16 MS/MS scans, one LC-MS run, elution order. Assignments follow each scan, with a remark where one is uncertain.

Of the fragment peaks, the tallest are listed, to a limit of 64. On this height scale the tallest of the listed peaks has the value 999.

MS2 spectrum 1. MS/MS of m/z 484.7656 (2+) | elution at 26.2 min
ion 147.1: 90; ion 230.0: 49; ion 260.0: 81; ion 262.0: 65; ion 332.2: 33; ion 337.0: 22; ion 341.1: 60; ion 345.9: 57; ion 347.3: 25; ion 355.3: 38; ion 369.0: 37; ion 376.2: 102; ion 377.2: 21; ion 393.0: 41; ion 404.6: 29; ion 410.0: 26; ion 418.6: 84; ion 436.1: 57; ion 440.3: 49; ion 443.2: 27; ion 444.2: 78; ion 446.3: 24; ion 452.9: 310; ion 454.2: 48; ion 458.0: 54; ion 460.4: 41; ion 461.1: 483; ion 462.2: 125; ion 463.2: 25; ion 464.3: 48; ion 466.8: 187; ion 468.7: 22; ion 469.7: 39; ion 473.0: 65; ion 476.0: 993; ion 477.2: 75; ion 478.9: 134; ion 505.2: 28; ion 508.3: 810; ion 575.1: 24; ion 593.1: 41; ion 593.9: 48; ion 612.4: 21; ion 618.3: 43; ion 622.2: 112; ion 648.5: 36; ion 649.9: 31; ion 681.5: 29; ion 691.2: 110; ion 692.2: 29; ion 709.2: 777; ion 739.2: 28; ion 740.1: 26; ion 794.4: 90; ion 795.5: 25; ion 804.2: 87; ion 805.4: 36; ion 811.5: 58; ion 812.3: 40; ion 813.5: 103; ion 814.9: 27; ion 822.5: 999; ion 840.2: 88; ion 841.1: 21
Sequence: [TMT6plex]-YTGASLQ 0.95
Annotation: 822.5 = b6, 476.0 = p-H2O^2, 709.2 = b5, 622.2 = b4, 691.2 = b5-H2O, 147.1 = y1, 794.4 = a6, 804.2 = b6-H2O, 260.0 = y2, 393.0 = b1, 805.4 = b6-H2O 13C, 692.2 = b5-H2O 13C, 347.3 = y3

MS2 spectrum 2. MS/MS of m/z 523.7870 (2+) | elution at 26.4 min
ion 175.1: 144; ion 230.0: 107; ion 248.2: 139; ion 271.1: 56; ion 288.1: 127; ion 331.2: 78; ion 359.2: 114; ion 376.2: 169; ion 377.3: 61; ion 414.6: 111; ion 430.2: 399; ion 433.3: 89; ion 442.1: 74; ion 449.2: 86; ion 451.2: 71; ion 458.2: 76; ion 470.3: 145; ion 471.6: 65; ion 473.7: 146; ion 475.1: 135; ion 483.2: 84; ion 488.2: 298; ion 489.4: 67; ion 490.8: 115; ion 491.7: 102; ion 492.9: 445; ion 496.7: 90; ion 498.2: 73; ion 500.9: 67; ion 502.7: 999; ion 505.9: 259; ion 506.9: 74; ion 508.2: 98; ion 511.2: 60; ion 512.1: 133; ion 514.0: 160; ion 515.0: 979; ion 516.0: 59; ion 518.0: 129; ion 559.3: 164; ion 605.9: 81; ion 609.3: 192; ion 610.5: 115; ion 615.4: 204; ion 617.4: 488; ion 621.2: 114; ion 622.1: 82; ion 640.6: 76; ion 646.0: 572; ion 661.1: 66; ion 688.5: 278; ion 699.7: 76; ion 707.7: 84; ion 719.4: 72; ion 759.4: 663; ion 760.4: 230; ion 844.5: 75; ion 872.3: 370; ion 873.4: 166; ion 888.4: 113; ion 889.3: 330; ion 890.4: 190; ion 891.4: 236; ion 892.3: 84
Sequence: [TMT6plex]-EEEAALR 0.85 or [TMT6plex]-EAEEALR 0.10
Annotation for the leading candidate: 515.0 = p-H2O^2, 759.4 = b5, 617.4 = b3, 430.2 = y4, 872.3 = b6, 488.2 = b2, 688.5 = y6 or b4, 760.4 = b5 13C, 873.4 = b6 13C, 559.3 = y5, 470.3 = b2-H2O, 175.1 = y1, 288.1 = y2, 359.2 = y3 or b1, 331.2 = a1, 844.5 = a6, 489.4 = b2 13C

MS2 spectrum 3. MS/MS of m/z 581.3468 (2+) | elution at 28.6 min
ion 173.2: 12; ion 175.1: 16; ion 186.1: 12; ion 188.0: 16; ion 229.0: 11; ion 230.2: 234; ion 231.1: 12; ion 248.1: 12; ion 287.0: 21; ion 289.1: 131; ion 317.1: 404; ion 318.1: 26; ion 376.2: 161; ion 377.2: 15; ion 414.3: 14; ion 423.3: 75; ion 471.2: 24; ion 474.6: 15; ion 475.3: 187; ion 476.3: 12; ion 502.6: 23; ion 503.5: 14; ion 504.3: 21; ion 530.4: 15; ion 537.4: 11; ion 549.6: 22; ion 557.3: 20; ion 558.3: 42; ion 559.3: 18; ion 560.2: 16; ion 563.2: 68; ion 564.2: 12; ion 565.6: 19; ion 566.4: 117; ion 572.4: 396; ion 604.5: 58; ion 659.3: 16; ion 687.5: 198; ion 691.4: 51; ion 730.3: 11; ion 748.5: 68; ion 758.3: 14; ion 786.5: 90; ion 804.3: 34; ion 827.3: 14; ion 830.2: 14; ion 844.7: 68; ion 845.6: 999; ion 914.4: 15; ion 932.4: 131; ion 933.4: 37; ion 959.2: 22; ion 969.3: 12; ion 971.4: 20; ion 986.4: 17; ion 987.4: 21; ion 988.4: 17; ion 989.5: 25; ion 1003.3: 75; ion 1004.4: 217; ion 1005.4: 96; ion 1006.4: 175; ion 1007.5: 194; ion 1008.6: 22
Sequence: [TMT6plex]-SPGSEVK[TMT6plex] 0.99
Annotation: 845.6 = y6, 317.1 = b1, 572.4 = p-H2O^2, 687.5 = b5, 475.3 = y2, 376.2 = y1, 289.1 = a1, 786.5 = b6, 423.3 = y6^2, 748.5 = y5, 604.5 = y3, 691.4 = y4, 558.3 = b4, 471.2 = b3, 559.3 = b4 13C, 377.2 = y1 13C, 476.3 = y2 13C

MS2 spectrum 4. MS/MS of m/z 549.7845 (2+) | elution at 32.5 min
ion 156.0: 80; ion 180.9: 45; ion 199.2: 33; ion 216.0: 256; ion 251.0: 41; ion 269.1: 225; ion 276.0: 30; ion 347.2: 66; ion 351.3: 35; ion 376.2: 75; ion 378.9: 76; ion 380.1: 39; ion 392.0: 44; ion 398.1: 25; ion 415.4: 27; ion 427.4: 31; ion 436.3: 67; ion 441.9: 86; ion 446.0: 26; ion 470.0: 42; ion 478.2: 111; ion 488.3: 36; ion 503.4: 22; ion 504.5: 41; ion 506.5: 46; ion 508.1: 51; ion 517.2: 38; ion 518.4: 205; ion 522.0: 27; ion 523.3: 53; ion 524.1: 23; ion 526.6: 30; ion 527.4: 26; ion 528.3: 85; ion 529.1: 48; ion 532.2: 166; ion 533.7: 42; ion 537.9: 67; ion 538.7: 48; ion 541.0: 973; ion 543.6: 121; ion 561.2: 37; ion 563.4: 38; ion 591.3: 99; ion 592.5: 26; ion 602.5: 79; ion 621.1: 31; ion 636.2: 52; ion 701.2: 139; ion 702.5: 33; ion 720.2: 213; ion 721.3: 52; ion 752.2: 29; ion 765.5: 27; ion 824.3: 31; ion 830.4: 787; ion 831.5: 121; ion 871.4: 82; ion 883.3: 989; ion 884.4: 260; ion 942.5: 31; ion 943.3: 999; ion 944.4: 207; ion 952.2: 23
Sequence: [TMT6plex]-EENVEIH 0.90
Annotation: 943.3 = b6, 541.0 = p-H2O^2, 830.4 = b5, 269.1 = y2, 944.4 = b6 13C, 701.2 = b4, 831.5 = b5 13C, 156.0 = y1, 251.0 = y2-H2O, 488.3 = b2, 398.1 = y3

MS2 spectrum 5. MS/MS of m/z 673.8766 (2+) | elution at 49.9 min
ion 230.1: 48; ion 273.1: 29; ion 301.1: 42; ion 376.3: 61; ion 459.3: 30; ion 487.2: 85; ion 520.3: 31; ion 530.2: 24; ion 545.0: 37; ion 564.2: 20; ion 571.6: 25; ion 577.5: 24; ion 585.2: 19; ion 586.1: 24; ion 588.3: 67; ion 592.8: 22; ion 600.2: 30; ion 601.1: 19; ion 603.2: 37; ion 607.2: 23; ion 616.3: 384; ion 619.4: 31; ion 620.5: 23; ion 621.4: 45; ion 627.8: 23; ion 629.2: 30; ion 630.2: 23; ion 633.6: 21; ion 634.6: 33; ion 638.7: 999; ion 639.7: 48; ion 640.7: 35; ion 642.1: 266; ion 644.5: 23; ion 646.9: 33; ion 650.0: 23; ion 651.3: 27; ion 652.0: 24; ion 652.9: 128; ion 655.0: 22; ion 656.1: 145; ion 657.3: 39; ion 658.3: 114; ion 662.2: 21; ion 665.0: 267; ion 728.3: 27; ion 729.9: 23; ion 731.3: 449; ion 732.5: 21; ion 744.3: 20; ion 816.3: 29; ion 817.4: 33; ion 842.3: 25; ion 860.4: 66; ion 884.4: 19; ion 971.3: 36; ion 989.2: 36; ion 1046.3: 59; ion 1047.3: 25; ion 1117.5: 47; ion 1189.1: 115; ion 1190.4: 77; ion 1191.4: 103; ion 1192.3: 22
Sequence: [TMT6plex]-AWEPNGSK[TMT6plex] 0.99
Annotation: 731.3 = y5, 616.3 = b3, 665.0 = p-H2O^2, 487.2 = b2, 588.3 = a3, 860.4 = y6, 376.3 = y1, 1046.3 = y7, 301.1 = b1, 971.3 = b7, 520.3 = y3, 459.3 = a2, 273.1 = a1, 1047.3 = y7 13C, 884.4 = b6

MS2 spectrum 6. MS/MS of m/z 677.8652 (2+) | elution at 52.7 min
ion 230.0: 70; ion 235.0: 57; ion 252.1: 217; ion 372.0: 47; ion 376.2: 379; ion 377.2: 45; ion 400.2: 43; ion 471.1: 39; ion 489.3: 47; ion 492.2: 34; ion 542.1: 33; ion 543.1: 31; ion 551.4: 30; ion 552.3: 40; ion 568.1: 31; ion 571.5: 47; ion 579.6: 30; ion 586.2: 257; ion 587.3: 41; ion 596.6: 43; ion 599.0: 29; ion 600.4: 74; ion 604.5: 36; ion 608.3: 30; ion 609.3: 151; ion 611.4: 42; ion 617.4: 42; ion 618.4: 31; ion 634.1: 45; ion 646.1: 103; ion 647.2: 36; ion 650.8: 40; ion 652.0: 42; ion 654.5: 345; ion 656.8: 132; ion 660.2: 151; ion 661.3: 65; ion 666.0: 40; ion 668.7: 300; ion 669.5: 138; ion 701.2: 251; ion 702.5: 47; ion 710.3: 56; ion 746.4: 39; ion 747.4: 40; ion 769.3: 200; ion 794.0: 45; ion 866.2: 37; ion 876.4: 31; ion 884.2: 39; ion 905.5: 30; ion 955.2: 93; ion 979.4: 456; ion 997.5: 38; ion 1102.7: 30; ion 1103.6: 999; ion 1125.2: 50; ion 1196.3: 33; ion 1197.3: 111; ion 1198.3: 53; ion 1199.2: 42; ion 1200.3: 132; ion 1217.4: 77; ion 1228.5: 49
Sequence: [TMT6plex]-GIADDYDK[TMT6plex] 0.95
Annotation: 979.4 = b7, 376.2 = y1, 654.5 = y3, 668.7 = p-H2O^2, 586.2 = b4, 701.2 = b5, 769.3 = y4, 955.2 = y6, 377.2 = y1 13C, 400.2 = b2, 587.3 = b4 13C, 471.1 = b3

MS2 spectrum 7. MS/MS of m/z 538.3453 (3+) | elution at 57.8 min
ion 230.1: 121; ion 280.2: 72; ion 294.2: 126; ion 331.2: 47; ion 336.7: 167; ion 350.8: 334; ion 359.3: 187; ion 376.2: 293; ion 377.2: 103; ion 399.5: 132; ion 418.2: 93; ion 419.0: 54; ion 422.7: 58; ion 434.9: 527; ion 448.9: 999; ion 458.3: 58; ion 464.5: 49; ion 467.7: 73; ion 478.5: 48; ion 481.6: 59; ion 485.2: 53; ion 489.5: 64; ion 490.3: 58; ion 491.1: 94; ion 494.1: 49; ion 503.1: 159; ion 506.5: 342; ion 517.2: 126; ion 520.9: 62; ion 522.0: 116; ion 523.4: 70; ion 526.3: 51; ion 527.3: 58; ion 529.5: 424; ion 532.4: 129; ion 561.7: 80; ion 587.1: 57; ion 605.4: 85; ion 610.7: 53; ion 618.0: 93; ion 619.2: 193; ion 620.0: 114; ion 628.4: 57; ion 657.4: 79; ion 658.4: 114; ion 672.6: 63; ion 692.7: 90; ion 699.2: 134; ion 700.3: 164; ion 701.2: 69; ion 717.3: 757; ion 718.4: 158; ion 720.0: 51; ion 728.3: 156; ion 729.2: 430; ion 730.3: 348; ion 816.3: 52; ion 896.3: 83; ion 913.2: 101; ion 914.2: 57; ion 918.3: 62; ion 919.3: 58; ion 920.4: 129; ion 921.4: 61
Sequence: [TMT6plex]-K[TMT6plex]IPVPEDK[TMT6plex] 0.99
Annotation: 448.9 = b4^2, 717.3 = y4, 350.8 = b2^2, 376.2 = y1, 619.2 = b7^2, 359.3 = y4^2, 700.3 = b2 or y4-NH3, 718.4 = y4 13C, 399.5 = b3^2 or y5-H2O^2, 532.4 = p-H2O^3, 294.2 = b1^2, 377.2 = y1 13C, 913.2 = y6, 491.1 = y2, 896.3 = b4 or y6-NH3, 561.7 = b6^2, 914.2 = y6 13C, 816.3 = y5

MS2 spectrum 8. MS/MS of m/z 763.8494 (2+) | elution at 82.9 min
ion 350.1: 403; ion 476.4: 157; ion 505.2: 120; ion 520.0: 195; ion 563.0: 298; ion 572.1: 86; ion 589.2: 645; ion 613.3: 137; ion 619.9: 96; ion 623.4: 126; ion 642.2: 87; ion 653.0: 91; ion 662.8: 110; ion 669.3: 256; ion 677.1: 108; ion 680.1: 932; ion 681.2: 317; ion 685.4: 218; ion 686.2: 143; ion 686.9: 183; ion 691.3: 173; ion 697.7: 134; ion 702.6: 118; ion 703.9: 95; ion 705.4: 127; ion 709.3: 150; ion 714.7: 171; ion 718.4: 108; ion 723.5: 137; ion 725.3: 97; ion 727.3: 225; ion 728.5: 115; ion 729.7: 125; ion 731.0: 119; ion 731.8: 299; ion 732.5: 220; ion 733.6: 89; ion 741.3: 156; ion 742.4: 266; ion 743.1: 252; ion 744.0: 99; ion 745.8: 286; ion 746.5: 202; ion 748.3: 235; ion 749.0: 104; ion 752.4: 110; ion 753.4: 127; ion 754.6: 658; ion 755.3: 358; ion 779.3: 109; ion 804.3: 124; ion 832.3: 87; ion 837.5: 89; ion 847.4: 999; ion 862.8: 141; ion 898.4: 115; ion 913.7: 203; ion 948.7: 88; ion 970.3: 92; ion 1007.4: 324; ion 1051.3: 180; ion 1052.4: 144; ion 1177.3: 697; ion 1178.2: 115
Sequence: [TMT6plex]-FQDQVC[Carbamidomethyl]GLC[Carbamidomethyl]GN 0.99
Annotation: 847.4 = b5, 680.1 = y6, 754.6 = p-H2O^2, 350.1 = y3, 1007.4 = b6, 681.2 = y6 13C, 748.3 = b4, 505.2 = b2, 779.3 = y7

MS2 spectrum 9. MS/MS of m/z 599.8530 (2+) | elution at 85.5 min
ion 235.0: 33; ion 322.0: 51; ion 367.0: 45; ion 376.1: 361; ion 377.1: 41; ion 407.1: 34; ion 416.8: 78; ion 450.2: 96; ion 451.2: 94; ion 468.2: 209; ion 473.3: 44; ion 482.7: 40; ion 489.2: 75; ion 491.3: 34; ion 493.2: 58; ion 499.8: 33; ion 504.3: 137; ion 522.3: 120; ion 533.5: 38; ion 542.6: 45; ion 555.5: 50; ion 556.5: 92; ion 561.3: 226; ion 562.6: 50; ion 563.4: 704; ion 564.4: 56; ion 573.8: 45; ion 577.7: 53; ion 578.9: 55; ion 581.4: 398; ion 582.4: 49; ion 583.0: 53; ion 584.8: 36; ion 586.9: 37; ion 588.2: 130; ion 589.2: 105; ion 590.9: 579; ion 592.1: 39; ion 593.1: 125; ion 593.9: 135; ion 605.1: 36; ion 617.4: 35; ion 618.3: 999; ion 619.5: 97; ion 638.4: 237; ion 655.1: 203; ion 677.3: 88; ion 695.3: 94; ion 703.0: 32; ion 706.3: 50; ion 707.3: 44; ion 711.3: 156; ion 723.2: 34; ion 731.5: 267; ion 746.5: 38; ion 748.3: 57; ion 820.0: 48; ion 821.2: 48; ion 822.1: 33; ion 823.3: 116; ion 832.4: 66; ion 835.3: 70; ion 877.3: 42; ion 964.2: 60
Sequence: [TMT6plex]-FGFGGQK[TMT6plex] 0.95
Annotation: 618.3 = y4, 563.4 = b3-H2O, 590.9 = p-H2O^2, 581.4 = b3, 376.1 = y1, 638.4 = b4, 561.3 = y3, 504.3 = y2, 823.3 = b6, 619.5 = y4 13C, 695.3 = b5, 677.3 = b5-H2O, 748.3 = y5-NH3, 564.4 = b3-H2O 13C, 582.4 = b3 13C

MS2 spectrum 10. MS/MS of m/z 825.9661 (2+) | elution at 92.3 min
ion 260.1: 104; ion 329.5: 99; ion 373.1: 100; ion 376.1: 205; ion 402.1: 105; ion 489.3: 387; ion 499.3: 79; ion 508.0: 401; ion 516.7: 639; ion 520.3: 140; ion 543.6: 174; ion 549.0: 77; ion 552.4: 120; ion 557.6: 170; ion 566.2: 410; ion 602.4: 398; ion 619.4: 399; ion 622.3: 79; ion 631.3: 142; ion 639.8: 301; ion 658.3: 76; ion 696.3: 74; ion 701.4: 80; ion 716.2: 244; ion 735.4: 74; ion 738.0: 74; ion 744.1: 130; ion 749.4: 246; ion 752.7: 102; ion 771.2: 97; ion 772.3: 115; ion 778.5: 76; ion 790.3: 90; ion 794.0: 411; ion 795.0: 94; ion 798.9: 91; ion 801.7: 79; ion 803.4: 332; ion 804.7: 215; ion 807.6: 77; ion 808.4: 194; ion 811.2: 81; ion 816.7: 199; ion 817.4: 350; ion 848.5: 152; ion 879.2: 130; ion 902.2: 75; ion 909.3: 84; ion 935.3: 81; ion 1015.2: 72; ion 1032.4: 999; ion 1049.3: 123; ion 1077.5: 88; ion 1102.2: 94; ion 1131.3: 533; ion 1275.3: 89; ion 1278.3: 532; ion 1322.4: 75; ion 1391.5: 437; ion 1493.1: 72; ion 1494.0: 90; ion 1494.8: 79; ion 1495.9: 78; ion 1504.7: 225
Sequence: ATSLNSNDVFILK[TMT6plex] 0.99
Annotation: 1032.4 = b10-NH3, 1278.3 = y9, 1391.5 = y10, 602.4 = y3, 489.3 = y2, 803.4 = b8, 639.8 = y9^2, 749.4 = y4, 376.1 = y1, 816.7 = p-H2O^2, 848.5 = y5, 1049.3 = b10, 260.1 = b3, 373.1 = b4, 790.3 = y12^2, 1077.5 = y7, 902.2 = b9, 696.3 = y10^2

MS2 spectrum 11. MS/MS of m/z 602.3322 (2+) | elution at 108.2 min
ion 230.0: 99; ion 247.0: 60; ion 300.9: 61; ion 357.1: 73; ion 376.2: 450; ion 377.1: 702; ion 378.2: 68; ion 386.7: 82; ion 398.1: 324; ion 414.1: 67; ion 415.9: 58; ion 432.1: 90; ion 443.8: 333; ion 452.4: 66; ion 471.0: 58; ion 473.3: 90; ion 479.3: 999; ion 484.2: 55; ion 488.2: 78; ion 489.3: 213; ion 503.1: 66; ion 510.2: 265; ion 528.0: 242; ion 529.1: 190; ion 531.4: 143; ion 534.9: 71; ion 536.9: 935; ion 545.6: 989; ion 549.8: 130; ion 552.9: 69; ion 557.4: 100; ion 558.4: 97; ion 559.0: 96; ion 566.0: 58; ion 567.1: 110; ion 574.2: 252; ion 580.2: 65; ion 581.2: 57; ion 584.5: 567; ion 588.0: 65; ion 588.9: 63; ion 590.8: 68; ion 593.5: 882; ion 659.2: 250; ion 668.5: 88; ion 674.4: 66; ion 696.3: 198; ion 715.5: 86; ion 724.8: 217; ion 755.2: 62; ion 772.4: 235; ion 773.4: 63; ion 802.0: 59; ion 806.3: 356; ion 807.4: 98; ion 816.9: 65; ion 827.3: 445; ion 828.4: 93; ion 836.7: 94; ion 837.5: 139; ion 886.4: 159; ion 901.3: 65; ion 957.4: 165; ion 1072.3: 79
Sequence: [TMT6plex]-FPGQLNADL 0.99
Annotation: 593.5 = p-H2O^2, 377.1 = b1, 827.3 = y8, 659.2 = b4, 772.4 = b5, 957.4 = b7, 886.4 = b6, 531.4 = b3, 230.0 = y2-NH3, 828.4 = y8 13C, 432.1 = y4, 378.2 = b1 13C, 414.1 = y4-H2O, 773.4 = b5 13C, 247.0 = y2

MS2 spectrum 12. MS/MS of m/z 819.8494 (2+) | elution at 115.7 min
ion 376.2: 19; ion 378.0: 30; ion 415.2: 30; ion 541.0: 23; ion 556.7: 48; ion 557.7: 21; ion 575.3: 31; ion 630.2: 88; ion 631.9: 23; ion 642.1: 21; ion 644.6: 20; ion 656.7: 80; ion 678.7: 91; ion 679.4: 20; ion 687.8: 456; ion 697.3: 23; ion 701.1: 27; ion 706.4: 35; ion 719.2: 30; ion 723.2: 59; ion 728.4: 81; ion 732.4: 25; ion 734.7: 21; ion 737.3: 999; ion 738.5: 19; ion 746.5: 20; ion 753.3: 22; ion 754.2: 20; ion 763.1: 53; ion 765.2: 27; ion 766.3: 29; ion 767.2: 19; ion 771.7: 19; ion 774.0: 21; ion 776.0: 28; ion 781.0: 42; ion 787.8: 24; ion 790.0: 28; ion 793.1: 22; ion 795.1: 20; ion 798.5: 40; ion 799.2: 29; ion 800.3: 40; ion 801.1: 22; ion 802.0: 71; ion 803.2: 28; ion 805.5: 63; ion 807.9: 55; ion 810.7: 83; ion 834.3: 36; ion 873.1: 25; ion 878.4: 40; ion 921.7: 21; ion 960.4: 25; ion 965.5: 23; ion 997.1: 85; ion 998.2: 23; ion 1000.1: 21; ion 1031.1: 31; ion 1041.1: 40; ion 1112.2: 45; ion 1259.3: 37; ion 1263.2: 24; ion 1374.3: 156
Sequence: [TMT6plex]-NAC[Carbamidomethyl]GSDYDFDVF 0.90
Annotation: 1374.3 = b10, 997.1 = b7, 810.7 = p-H2O^2, 1112.2 = b8, 1259.3 = b9, 834.3 = b6, 575.3 = b3, 415.2 = b2, 719.2 = b5, 701.1 = b5-H2O, 998.2 = b7 13C, 642.1 = y5

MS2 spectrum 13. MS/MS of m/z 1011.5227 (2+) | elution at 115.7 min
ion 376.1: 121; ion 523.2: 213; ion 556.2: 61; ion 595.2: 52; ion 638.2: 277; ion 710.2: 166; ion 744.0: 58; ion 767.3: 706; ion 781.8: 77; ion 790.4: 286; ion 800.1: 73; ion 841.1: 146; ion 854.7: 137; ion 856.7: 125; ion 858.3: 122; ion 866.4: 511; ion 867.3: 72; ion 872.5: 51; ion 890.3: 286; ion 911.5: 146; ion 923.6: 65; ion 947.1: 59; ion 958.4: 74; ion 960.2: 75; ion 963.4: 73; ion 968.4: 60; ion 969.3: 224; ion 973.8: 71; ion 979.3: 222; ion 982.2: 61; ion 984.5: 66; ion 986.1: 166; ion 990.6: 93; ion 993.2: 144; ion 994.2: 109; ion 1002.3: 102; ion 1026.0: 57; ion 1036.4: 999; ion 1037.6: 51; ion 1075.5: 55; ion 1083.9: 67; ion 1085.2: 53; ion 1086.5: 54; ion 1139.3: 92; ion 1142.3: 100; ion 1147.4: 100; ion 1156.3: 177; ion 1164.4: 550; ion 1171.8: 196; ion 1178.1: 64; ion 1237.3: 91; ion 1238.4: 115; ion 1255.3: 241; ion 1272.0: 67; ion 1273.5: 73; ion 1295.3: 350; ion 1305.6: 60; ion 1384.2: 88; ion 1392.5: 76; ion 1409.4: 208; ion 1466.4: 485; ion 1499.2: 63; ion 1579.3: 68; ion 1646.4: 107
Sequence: LEAELGNMQGLVEDFK[TMT6plex] 0.99
Annotation: 1036.4 = y7, 767.3 = y4, 1164.4 = y8, 866.4 = y5, 1466.4 = y11, 1295.3 = y9, 890.3 = y14^2, 790.4 = y12^2, 638.2 = y3, 1255.3 = b12, 969.3 = b9-NH3, 979.3 = y6, 523.2 = y2, 1409.4 = y10, 1156.3 = b11, 710.2 = b7-NH3, 986.1 = b9, 841.1 = b8-NH3, 854.7 = y13^2, 858.3 = b8, 376.1 = y1, 1238.4 = b12-NH3, 1646.4 = b15, 1002.3 = p-H2O^2, 1147.4 = y8-NH3, 1139.3 = b11-NH3, 1237.3 = b12-H2O, 1384.2 = b13, 1392.5 = y10-NH3, 958.4 = a9, 867.3 = y5 13C, 556.2 = b5, 968.4 = b9-H2O, 595.2 = b6-H2O

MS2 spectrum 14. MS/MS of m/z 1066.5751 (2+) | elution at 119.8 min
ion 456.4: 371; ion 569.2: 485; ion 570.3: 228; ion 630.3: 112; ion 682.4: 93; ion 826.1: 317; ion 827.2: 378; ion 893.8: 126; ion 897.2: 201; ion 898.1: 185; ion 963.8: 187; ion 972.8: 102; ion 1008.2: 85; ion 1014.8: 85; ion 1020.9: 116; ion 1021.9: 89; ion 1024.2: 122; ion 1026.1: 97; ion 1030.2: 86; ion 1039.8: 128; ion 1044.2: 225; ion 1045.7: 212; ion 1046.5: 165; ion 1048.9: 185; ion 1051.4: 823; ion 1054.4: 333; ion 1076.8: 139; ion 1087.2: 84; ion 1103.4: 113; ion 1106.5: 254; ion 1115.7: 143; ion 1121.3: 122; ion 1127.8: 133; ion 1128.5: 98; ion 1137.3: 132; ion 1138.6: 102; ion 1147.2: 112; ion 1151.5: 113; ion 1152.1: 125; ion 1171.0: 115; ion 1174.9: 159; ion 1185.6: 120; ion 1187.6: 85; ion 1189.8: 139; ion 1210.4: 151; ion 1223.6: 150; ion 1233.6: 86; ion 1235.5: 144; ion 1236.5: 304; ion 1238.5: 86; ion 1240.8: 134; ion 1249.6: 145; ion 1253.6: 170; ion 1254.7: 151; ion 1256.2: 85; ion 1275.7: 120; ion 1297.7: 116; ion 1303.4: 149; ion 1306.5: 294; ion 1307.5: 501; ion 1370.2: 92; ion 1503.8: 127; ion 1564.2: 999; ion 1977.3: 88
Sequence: no peptide assigned

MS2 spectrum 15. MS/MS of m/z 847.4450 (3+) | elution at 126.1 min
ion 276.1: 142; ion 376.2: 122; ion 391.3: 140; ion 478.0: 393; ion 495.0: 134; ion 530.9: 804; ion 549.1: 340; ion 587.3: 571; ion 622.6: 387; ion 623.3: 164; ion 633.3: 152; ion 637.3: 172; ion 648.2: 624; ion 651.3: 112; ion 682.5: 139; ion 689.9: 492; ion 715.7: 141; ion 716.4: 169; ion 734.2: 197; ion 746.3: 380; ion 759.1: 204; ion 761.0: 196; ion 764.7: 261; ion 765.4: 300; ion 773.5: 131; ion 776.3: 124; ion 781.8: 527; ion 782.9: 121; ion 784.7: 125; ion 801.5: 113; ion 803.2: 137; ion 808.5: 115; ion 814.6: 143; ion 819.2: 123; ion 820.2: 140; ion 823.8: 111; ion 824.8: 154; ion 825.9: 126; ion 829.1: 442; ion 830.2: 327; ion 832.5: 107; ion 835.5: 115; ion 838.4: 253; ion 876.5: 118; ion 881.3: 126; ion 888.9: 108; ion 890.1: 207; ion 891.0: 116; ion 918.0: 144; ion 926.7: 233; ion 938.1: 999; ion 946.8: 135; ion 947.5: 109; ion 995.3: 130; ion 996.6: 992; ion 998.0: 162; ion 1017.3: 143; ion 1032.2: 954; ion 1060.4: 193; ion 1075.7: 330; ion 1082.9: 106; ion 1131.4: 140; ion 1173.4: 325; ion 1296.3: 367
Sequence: [TMT6plex]-AFNGGTVLAIAGEDFSIVASDTR 0.99
Annotation: 938.1 = b17-H2O^2, 996.6 = b18^2, 1032.2 = b19^2, 648.2 = y6, 587.3 = b10^2, 478.0 = y4, 622.6 = b11^2, 1296.3 = y12, 549.1 = y5, 1075.7 = b20^2, 1173.4 = b10, 890.1 = b16^2, 761.0 = y7, 1060.4 = b9, 276.1 = y2, 715.7 = b13^2, 946.8 = b17^2, 773.5 = b14^2, 995.3 = y9, 881.3 = b16-H2O^2, 776.3 = y15^2, 651.3 = b12^2

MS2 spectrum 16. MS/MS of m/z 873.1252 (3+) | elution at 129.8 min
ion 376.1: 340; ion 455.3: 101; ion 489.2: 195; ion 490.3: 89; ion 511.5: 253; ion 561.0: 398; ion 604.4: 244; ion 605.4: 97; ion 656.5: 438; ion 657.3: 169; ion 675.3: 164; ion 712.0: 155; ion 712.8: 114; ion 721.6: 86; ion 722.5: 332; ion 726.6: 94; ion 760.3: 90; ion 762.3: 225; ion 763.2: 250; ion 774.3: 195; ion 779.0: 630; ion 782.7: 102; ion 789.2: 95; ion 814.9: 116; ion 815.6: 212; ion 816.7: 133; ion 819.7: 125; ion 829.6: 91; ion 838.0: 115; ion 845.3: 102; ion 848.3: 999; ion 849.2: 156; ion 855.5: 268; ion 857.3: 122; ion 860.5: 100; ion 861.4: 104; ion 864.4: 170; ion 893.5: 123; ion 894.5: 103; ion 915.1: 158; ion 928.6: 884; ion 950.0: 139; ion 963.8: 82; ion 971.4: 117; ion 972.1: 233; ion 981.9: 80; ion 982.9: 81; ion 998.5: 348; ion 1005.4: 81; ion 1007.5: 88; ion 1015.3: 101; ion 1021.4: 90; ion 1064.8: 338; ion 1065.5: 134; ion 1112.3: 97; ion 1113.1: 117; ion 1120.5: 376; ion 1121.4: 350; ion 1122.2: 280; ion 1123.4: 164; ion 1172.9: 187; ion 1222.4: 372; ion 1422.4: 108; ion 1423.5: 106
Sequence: [TMT6plex]-N[Deamidated]FTGEEIQYMLWLSADLK[TMT6plex] 0.80 or other 0.20
Annotation: 928.6 = b13^2, 779.0 = b11^2, 656.5 = b9^2, 998.5 = b15-H2O^2, 376.1 = y1, 1064.8 = b16^2, 722.5 = b10^2, 855.5 = y12^2, 604.4 = y3, 972.1 = b14^2, 762.3 = y5, 489.2 = y2, 675.3 = y4, 857.3 = y6-H2O, 605.4 = y3 13C, 1021.4 = b7, 1007.5 = b15^2

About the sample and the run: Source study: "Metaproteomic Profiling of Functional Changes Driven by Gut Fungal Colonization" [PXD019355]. The biological material was derived from Mus musculus. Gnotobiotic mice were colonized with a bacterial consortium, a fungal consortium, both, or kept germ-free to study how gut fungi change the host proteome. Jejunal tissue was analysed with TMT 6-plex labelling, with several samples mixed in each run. Jejunal tissue lysed by bead-beating, trypsin digested, TMT 6-plex labelled, C18 nanoLC 120 min gradient, Orbitrap Fusion Lumos with MS2 and MS3 (SPS) acquisition. Sample conditions: material: jejunal tissue. Cleavage enzyme: trypsin. For these measurements the instrument was Orbitrap Fusion Lumos and fragmentation was done by CID. Expect fragment mass errors of up to 0.5 m/z.